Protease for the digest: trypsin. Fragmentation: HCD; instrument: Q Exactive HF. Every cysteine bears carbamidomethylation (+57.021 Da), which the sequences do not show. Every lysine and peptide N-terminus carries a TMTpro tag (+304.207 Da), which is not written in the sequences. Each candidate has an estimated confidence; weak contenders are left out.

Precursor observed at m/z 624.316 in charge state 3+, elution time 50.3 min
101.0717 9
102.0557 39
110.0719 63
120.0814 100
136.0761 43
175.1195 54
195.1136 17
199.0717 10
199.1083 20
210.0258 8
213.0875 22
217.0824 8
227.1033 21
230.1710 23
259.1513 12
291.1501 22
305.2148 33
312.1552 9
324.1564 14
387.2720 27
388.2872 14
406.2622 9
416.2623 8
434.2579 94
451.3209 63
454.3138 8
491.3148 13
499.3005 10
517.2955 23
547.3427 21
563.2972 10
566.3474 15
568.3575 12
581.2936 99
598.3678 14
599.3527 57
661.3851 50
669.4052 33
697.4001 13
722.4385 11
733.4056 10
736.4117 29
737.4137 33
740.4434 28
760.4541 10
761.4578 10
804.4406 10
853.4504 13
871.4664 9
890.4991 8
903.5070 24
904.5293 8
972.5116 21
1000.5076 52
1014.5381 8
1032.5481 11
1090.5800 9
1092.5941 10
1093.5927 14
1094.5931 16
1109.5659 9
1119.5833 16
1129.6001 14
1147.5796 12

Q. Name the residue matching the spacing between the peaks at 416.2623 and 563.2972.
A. The observed gap, 147.0349, agrees with the residue mass of methionine (M) with oxidation, 147.0354.

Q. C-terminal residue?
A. R, arginine.

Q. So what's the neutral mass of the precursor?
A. 1869.926 Da = 3 × (m/z − 1.00728).

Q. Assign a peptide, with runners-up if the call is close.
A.
1. EM[+15.9949]PPEYAAVM[+15.9949]IQR [99%]

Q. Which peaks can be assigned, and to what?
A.
y1+ +R 175.1195
y3+ +IQ 416.2623
y4+ +M[+15.9949] 563.2972
y6+ +AV 733.4056
y7+ +A 804.4406
b1+ +E 434.2579
b2+ +M[+15.9949] 581.2936
y4-CH4SO+ 499.3005
y5-CH4SO+ 598.3678
y6-CH4SO+ 669.4052
y7-CH4SO+ 740.4434
y8-CH4SO+ 903.5070
y9-CH4SO+ 1032.5481
y10-CH4SO+ 1129.6001
b2-CH4SO+ 517.2955
a1+ 406.2622
internal-PPE 324.1564
Q immonium 101.0717
E immonium 102.0557
Y immonium 136.0761
whole tag 305.2148
Apparently also in the isolation window: ELNVEQDHPDVLR (3+), giving y3+ 387.2720, b2+ 547.3427, y5+ 599.3527, b3+ 661.3851, y6+ 736.4117, b4+ 760.4541